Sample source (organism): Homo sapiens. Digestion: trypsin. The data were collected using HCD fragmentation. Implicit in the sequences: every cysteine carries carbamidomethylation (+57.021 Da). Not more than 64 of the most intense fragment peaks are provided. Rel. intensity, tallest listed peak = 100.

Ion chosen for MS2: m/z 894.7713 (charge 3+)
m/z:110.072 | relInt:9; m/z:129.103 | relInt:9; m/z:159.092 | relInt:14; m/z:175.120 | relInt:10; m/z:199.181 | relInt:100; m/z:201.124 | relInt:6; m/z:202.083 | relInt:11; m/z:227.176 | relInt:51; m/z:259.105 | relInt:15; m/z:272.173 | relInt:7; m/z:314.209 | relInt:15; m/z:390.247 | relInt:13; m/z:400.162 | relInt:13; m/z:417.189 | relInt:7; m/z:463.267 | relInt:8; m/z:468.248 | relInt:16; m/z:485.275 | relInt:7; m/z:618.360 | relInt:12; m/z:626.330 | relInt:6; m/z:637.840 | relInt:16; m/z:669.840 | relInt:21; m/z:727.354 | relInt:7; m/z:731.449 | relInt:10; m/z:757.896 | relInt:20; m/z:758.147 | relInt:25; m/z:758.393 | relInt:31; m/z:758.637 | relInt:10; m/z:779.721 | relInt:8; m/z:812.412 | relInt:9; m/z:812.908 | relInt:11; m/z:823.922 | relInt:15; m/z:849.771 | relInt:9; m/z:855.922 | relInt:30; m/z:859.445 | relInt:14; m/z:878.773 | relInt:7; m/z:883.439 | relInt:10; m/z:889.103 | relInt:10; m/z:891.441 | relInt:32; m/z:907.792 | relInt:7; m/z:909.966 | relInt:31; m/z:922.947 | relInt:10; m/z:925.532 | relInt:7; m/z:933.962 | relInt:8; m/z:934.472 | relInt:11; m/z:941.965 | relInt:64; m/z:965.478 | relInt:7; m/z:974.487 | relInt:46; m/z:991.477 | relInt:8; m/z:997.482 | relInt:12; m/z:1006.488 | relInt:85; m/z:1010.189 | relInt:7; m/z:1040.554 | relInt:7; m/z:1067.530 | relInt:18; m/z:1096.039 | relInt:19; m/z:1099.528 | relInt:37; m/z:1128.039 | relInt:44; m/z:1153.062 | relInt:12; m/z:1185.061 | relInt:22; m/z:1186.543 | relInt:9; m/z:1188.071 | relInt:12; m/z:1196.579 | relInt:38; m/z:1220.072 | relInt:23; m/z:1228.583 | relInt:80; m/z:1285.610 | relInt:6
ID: LLSNGWETASAVDMM[+15.9949]ELYNRLPR
Est. probability: 0.50
Close rivals: LLSNGWETASAVDM[+15.9949]MELYNRLPR 0.45
Species: Homo sapiens; Precursor neutral mass: 2681.292 Da
Ion assignments, assuming the first:
m/z 159.092: immonium W
m/z 175.120: y1
m/z 199.181: a2
m/z 201.124: int LS
m/z 202.083: int SN
m/z 227.176: b2
m/z 259.105: int SNG
m/z 272.173: y2
m/z 314.209: b3
m/z 468.248: b5-NH3
m/z 485.275: b5
m/z 637.840: y10-CH4SO^2
m/z 669.840: y10^2
m/z 727.354: y11^2
m/z 812.412: y13^2
m/z 812.908: y13^2 M+1
m/z 823.922: y14-CH4SO^2
m/z 855.922: y14^2
m/z 859.445: y15-CH4SO^2
m/z 883.439: b8-H2O
m/z 889.103: precursor-NH3^3
m/z 891.441: y15^2
m/z 909.966: y16-CH4SO^2
m/z 941.965: y16^2
m/z 974.487: y17-CH4SO^2
m/z 997.482: y17-H2O^2
m/z 1006.488: y17^2
m/z 1067.530: y18-CH4SO^2
m/z 1096.039: y19-CH4SO^2
m/z 1099.528: y18^2
m/z 1128.039: y19^2
m/z 1153.062: y20-CH4SO^2
m/z 1185.061: y20^2
m/z 1196.579: y21-CH4SO^2
m/z 1220.072: y21-NH3^2
m/z 1228.583: y21^2